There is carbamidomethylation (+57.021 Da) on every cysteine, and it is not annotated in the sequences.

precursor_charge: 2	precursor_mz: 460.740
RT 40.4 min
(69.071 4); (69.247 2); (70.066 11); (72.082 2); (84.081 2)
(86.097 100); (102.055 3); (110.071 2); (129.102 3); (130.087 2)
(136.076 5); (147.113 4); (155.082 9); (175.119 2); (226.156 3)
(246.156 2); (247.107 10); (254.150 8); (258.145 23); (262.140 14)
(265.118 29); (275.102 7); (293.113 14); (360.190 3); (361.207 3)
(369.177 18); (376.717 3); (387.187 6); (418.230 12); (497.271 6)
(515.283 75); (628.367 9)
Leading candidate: EYIPGVDK (0.99)
Modified residues: none | Formula: C42H65N9O14 | Theoretical neutral mass: 919.4651 Da | Bonds covered: 6 of 7 | Observed mass: 919.465 Da
Marked peaks:
(69.071 4) <?>; (69.247 2) <?>; (70.066 11) <Imm-P>; (72.082 2) <Imm-V>; (84.081 2) <Imm-K-NH3>
(86.097 100) <Imm-L/I>; (102.055 3) <a1>; (110.071 2) <?>; (129.102 3) <y1-H2O>; (130.087 2) <y1-NH3>
(136.076 5) <Imm-Y>; (147.113 4) <y1>; (155.082 9) <int(PG)>; (175.119 2) <?>; (226.156 3) <?>
(246.156 2) <?>; (247.107 10) <?>; (254.150 8) <int(PGV)>; (258.145 23) <y5²⁺>; (262.140 14) <y2>
(265.118 29) <a2>; (275.102 7) <b2-H2O>; (293.113 14) <b2>; (360.190 3) <?>; (361.207 3) <y3>
(369.177 18) <int(PGVD)>; (376.717 3) <?>; (387.187 6) <?>; (418.230 12) <y4>; (497.271 6) <y5-H2O>
(515.283 75) <y5>; (628.367 9) <y6>

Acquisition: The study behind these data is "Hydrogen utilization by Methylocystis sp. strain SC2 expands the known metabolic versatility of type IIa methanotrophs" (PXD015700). Taxon: Methylocystis hydrogenophila. Sample details: strain: SC2; material: cells. Protease used: trypsin. The spectra were recorded on Q Exactive.